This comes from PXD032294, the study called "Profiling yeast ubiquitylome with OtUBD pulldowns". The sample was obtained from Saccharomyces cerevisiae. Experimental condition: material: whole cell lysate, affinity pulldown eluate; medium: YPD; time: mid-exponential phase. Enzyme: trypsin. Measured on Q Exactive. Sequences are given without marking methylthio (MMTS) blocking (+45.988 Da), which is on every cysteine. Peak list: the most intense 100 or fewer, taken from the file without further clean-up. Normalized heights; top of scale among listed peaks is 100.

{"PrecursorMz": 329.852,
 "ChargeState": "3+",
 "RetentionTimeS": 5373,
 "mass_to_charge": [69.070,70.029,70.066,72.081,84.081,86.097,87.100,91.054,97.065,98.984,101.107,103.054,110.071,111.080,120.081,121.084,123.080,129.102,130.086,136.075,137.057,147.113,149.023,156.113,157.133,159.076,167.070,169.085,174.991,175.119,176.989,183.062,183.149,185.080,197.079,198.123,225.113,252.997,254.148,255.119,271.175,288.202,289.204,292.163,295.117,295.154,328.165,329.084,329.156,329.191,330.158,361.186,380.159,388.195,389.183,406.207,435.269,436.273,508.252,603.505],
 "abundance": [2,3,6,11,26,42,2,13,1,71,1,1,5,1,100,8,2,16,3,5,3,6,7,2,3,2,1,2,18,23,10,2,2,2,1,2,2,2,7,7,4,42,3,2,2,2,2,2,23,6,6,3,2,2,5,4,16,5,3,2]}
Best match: KYNFFIR
Estimated confidence: high
Modified residues: none
Chemical formula: C49H70N12O10
Explained intensity: 52%
Cleavages seen: 5 of 6
Organism: Saccharomyces cerevisiae
Residues whose order the peaks leave open: K1-Y2
Fragment annotation: 120.08 = immonium F; 86.10 = immonium L/I; 288.20 = y2; 84.08 = immonium K-NH3; 175.12 = y1; 435.27 = y3; 121.08 = immonium F iso1; 436.27 = y3 iso1; 389.18 = b3-NH3; 136.08 = immonium Y; 271.18 = y2-NH3; 406.21 = b3; 289.20 = y2 iso1; 292.16 = b2; 87.10 = immonium L/I iso1; 388.20 = b3-H2O; 101.11 = a1